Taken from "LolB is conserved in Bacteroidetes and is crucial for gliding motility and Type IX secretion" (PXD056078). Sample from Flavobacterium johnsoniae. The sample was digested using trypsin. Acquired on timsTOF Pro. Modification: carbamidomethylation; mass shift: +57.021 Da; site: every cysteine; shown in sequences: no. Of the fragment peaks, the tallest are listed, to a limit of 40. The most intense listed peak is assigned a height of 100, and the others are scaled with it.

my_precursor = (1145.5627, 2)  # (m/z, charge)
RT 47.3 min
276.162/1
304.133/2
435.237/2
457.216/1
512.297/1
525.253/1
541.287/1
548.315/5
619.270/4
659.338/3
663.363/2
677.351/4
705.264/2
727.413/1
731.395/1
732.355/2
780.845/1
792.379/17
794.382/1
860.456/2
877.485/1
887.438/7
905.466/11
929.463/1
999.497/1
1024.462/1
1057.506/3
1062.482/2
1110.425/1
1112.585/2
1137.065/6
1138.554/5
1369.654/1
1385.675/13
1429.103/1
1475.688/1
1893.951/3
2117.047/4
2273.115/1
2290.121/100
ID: SSFLIEDIPLNNTNINDNEK (90%)
Mods: none | Elemental formula: C98H156N26O37 | Explained intensity: 75% | Backbone bonds with an ion: 6 of 19 | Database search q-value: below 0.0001 | Taxon: Flavobacterium johnsoniae | Precursor neutral mass: 2289.111 Da | Residues the ladder does not order: S1-I5, P9-N14, N16-K20
Assignments:
- b3-H2O, 304.13
- b5, 548.32
- y5, 619.27
- b6-H2O, 659.34
- b6, 677.35
- y6, 732.36
- b7, 792.38
- b8, 905.47
- p-NH3(2+), 1137.07
- y12, 1385.68
- p, 2290.12